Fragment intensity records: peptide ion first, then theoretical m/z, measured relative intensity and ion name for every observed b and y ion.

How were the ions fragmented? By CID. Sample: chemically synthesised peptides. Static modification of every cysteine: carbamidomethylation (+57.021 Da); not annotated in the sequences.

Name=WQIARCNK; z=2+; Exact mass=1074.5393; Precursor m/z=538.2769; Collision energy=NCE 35
Ion m/z   Abund     Annotation
=============================
929.441   163       b7
889.467   57        y7
815.398   53        b6
761.409   1000      y6
655.367   97        b5
648.325   427       y5
577.287   108       y4
499.266   86        b4
465.224   57        b7++
445.237   118       y7++
428.229   140       b3
421.186   68        y3
408.203   20        b6++
381.208   52        y6++
328.187   9         b5++
315.145   446       b2
289.147   3         y4++
261.156   33        y2
END

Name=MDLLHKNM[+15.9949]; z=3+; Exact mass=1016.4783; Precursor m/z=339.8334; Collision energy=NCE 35
Ion m/z   Abund     Annotation
=============================
738.397   1         b6
658.334   4         y5
545.250   16        y4
473.243   1         b4
443.726   1000      y7++
426.723   10        b7++
408.191   15        y3
386.213   105       y6++
360.159   3         b3
329.671   36        y5++
305.655   7         b5++
280.096   14        y2
273.129   15        y4++
247.075   17        b2
166.053   5         y1
END

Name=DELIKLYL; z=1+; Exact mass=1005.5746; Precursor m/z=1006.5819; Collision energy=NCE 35
Ion m/z   Abund     Annotation
=============================
891.555   154       y7
875.487   1000      b7
762.512   92        y6
712.424   871       b6
649.428   53        y5
599.340   99        b5
536.344   135       y4
471.245   246       b4
408.249   4         y3
358.161   212       b3
295.165   1         y2
END

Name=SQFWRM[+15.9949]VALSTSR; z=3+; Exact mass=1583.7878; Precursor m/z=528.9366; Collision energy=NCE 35
Ion m/z   Abund     Annotation
=============================
1036.557  2         y9
1022.488  41        b8
951.451   9         b7
880.456   9         y8
852.382   11        b6
749.385   4         y12++
733.420   10        y7
705.347   18        b5
685.356   1000      y11++
662.329   46        b11++
634.352   281       y6
611.822   365       y10++
611.805   365       b10++
568.289   523       b9++
563.315   606       y5
549.246   23        b4
518.782   108       y9++
511.747   676       b8++
476.229   359       b7++
450.231   443       y4
440.731   25        y8++
426.695   63        b6++
367.214   5         y7++
363.199   202       y3
363.166   202       b3
353.177   16        b5++
317.680   13        y6++
282.161   36        y5++
262.151   34        y2
216.098   137       b2
182.103   1         y3++
175.119   15        y1
END

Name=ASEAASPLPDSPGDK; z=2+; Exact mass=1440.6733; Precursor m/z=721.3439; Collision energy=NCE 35
Ion m/z   Abund     Annotation
=============================
1370.643  1         y14
1295.575  19        b14
1283.611  3         y13
1180.548  3         b13
1154.569  59        y12
1123.527  4         b12
1083.532  165       y11
1026.474  127       b11
1012.495  617       y10
939.442   43        b10
925.463   1000      y9
828.410   35        y8
824.415   7         b9
727.362   65        b8
715.326   49        y7
685.825   12        y14++
618.273   13        y6
614.278   11        b7
517.225   185       b6
506.751   14        y10++
503.246   214       y5
463.235   13        y9++
430.193   116       b5
416.214   207       y4
414.709   1         y8++
359.156   66        b4
358.167   5         y7++
319.161   9         y3
288.119   52        b3
262.140   6         y2
END

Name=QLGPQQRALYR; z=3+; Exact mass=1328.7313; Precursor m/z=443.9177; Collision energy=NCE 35
Ion m/z   Abund     Annotation
=============================
678.405   2         y5
652.341   3         b6
601.344   64        y10++
578.317   14        b10++
544.802   1000      y9++
524.283   3         b5
522.303   109       y4
516.291   329       y8++
496.785   4         b9++
467.764   230       y7++
451.266   93        y3
404.725   47        b7++
403.735   730       y6++
396.224   296       b4
339.706   406       y5++
338.182   177       y2
299.171   9         b3
261.655   24        y4++
242.150   94        b2
226.137   56        y3++
175.119   10        y1
END

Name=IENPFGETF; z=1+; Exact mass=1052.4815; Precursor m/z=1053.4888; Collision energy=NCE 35
Ion m/z   Abund     Annotation
=============================
940.405   9         y8
888.410   582       b8
811.362   581       y7
787.362   909       b7
697.319   1000      y6
658.320   103       b6
601.298   86        b5
600.266   27        y5
454.230   11        b4
453.198   9         y4
396.177   1         y3
357.177   12        b3
END

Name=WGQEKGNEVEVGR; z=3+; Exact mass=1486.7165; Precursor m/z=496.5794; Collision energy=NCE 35
Ion m/z   Abund     Annotation
=============================
1157.522  1         b10
1116.564  1         y10
1028.480  10        b9
987.522   1         y9
929.411   46        b8
859.427   18        y8
802.405   8         y7
800.369   14        b7
688.362   41        y6
686.326   18        b6
657.310   20        b12++
651.326   526       y12++
629.304   47        b5
622.815   219       y11++
579.265   69        b10++
559.320   335       y5
558.786   94        y10++
514.743   133       b9++
501.209   37        b4
465.209   149       b8++
460.251   1000      y4
430.217   17        y8++
401.706   18        y7++
400.688   20        b7++
372.167   28        b3
344.685   9         y6++
343.666   8         b6++
331.209   286       y3
315.156   9         b5++
280.164   89        y5++
244.108   52        b2
232.140   120       y2
230.629   17        y4++
175.119   19        y1
166.108   3         y3++
END

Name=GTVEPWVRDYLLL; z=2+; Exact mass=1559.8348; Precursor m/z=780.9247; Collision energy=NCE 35
Ion m/z   Abund     Annotation
=============================
1429.747  7         b12
1402.773  1         y11
1316.663  251       b11
1303.704  18        y10
1203.579  61        b10
1174.662  269       y9
1077.609  12        y8
1040.516  19        b9
925.489   35        b8
891.530   25        y7
792.461   83        y6
769.388   40        b7
752.414   11        y12++
715.377   1000      b12++
701.890   134       y11++
670.320   12        b6
658.835   311       b11++
652.356   21        y10++
636.360   38        y5
602.293   29        b10++
587.835   61        y9++
539.308   12        y8++
521.333   10        y4
484.240   5         b5
463.248   1         b8++
387.187   43        b4
358.270   9         y3
258.145   4         b3
245.186   38        y2
END

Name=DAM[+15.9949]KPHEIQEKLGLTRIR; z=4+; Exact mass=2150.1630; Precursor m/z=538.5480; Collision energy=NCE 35
Ion m/z   Abund     Annotation
=============================
1195.541  5         b10
1085.679  3         y9
1066.499  7         b9
956.636   3         y8
938.440   17        b8
932.491   10        b16++
909.539   11        y15++
854.440   3         b15++
845.492   283       y14++
828.541   19        y7
825.356   97        b7
803.917   22        b14++
796.965   95        y13++
747.375   21        b13++
728.436   378       y12++
715.457   84        y6
696.313   88        b6
679.386   156       y17+++
663.914   543       y11++
662.322   114       b11++
658.436   149       y5
655.707   716       y16+++
621.996   198       b16+++
607.372   562       y10++
606.695   501       y15+++
598.274   279       b10++
563.997   1000      y14+++
559.254   119       b5
545.352   65        y4
543.343   160       y9++
533.753   30        b9++
531.646   384       y13+++
485.960   247       y12+++
478.822   293       y8++
469.724   137       b8++
462.202   65        b4
444.304   117       y3
442.945   457       y11+++
414.774   162       y7++
413.182   174       b7++
405.251   48        y10+++
399.185   212       b10+++
358.232   70        y6++
356.171   30        b9+++
348.660   56        b6++
334.107   79        b3
319.550   21        y8+++
313.485   14        b8+++
288.203   50        y2
280.131   12        b5++
276.852   8         y7+++
273.180   13        y4++
239.157   15        y6+++
220.150   1         y5+++
187.071   73        b2
175.119   90        y1
END

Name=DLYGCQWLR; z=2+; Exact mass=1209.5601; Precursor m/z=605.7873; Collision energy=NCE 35
Ion m/z   Abund     Annotation
=============================
1036.456  127       b8
982.456   226       y7
923.372   58        b7
819.393   496       y6
762.372   86        y5
737.292   39        b6
609.234   1         b5
602.341   10        y4
548.274   33        y8++
491.732   1000      y7++
474.282   236       y3
449.203   42        b4
410.200   12        y6++
392.182   88        b3
381.689   11        y5++
288.203   64        y2
229.118   70        b2
175.119   26        y1
END